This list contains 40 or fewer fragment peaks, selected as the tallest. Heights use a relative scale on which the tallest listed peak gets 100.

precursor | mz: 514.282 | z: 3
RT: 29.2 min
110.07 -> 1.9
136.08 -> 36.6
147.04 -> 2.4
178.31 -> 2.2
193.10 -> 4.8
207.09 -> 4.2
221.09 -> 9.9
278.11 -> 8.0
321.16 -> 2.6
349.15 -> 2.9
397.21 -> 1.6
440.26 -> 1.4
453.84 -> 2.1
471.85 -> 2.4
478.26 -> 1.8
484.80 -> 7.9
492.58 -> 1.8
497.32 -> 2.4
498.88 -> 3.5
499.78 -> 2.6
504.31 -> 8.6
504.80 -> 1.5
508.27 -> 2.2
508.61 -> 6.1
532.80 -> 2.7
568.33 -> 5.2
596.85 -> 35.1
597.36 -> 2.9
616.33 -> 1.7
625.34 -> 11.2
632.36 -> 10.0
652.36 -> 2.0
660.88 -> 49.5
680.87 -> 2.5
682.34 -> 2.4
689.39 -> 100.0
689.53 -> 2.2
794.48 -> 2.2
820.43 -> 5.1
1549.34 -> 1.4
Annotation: 136.08 imm(Y); 193.10 a2; 221.09 b2; 278.11 b3; 321.16 a4; 349.15 b4; 497.32 y4; 504.31 y9(2+); 508.27 precursor-18(3+); 508.61 precursor-17(3+); 568.33 y10(2+); 596.85 y11(2+); 632.36 y12(2+); 652.36 y13-17(2+); 660.88 y13(2+); 680.87 y14-17(2+); 689.39 y14(2+); 794.48 y7
Ranked matches:
1. YGGAGQGRPVTPPRK (almost certain)
PTMs: none | Calculated monoisotopic mass: 1539.8270 Da | Peptide ends: one end was not made by the enzyme | Residues whose order the peaks leave open: G7-R8, P9-T11, P12-K15

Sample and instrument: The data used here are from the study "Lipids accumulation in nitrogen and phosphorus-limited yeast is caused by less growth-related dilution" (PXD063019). Organisms in this study: Yarrowia lipolytica and Rhodotorula toruloides. The sample: strain: IFO0880; material: cells; method: label-free data-dependent acquisition, Orbitrap Fusion Lumos. Peptides were produced with trypsin as the protease. For these spectra the fragmentation method was HCD.